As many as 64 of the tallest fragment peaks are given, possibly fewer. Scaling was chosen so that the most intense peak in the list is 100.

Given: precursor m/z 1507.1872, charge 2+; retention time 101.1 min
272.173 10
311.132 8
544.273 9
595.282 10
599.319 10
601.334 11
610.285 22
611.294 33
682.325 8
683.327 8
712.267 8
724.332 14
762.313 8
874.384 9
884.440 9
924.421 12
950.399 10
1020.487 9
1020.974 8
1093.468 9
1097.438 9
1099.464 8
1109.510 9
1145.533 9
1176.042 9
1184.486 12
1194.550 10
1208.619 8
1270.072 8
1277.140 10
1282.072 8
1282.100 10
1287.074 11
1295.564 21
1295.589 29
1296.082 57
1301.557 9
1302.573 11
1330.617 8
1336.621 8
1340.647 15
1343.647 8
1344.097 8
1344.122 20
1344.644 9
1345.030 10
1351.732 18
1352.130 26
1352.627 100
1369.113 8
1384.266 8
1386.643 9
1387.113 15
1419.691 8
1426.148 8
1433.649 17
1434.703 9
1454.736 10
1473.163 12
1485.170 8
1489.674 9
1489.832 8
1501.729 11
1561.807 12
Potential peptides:
- EIGLWFHPEELVDYTSC[+71.0371]AQNWIYE, highly likely
Mods: propionamide on C17
Theoretical neutral mass: 3012.3640 Da
Mass error: -1.4 ppm
Explained intensity: 24%
Cleavages seen: 7 of 23
Protein match: Nucleoside diphosphate kinase A (NME1, P15531)
Location: 129-152
Protein's organism: Homo sapiens
What each peak is: 610.285 [y4], 724.332 [y5], 1184.486 [y9], 599.319 [b5], 1145.533 [b19^2+], 1295.589 [b21^2+], 1352.130 [b22^2+], 1433.649 [b23^2+], 1287.074 [b21-NH3^2+], 1296.082 [b21^2+ iso1]

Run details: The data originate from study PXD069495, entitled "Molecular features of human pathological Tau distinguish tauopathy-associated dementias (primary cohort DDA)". Taxon: Homo sapiens. Sample details: material: cerebral cortex; clinical group: Alzheimer disease; extract: sarkosyl-insoluble fraction. Proteins were subjected to digestion with trypsin. Spectrometer: timsTOF Pro.